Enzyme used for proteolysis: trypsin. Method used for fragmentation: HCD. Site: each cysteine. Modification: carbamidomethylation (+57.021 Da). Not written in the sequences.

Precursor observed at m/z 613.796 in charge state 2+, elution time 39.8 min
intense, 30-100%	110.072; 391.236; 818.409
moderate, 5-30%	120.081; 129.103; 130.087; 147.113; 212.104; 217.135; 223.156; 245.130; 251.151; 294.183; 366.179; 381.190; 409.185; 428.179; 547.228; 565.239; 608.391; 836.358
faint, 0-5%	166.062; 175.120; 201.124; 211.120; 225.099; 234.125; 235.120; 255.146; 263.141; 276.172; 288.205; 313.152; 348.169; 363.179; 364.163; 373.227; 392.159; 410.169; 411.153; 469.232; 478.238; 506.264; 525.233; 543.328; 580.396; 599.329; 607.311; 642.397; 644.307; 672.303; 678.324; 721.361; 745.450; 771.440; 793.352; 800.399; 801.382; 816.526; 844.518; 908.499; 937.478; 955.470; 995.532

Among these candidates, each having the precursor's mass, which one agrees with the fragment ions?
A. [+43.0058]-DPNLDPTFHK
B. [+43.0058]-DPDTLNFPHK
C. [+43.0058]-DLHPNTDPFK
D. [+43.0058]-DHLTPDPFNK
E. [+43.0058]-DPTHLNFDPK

C fits best.

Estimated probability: 99%
Ion assignments: 110.072 imm. H; 120.081 imm. F; 129.103 y1-H2O; 130.087 y1-NH3; 147.113 y1; 212.104 int(PN); 217.135 int(PF-CO); 223.156 int(LH-CO); 235.120 int(HP); 245.130 int(PF); 251.151 int(LH); 276.172 y2-H2O; 294.183 y2; 313.152 int(PNT); 373.227 y3-H2O; 381.190 a3; 391.236 y3; 409.185 b3; 410.169 b7-NH3++; 428.179 int(PNTD); 469.232 y8-H2O++; 478.238 y8++; 506.264 y4; 525.233 int(PNTDP); 607.311 y5; 672.303 int(PNTDPF); 721.361 y6; 800.399 y7-H2O; 801.382 y7-NH3; 818.409 y7; 836.358 b7; 955.470 y8